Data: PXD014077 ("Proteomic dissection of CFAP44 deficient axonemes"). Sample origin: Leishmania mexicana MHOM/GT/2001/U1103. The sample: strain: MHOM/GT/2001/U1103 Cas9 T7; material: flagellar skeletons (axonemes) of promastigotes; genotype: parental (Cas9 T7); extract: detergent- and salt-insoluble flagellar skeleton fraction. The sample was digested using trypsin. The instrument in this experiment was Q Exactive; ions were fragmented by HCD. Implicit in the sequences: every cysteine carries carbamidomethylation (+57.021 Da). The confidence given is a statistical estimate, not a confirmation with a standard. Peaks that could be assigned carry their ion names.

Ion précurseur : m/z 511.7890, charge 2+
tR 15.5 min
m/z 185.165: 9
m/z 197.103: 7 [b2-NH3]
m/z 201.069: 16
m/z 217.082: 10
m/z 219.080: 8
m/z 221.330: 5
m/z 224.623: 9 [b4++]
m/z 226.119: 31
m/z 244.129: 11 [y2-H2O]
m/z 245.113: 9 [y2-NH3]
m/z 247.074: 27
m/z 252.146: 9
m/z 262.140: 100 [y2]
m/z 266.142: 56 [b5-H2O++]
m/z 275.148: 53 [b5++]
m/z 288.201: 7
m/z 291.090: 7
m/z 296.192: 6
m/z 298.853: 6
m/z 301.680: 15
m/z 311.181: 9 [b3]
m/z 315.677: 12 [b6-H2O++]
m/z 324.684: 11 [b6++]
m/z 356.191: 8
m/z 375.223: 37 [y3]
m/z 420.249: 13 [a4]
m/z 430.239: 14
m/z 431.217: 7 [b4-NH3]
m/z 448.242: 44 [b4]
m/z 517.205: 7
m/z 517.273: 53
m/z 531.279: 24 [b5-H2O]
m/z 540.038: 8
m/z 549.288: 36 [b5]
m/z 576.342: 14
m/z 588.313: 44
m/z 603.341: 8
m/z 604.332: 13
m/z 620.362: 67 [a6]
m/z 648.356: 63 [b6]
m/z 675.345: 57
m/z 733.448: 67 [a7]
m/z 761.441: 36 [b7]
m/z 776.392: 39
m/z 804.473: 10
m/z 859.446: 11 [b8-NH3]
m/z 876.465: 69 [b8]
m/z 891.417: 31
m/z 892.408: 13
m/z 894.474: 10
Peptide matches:
  RGPHTVLDK, very strong, 99%
Modified residues: none
Error: -3.4 ppm
Backbone bonds with an ion: 6 of 8
Observed mass: 1021.563 Da
Residues the ladder does not order: R1-P3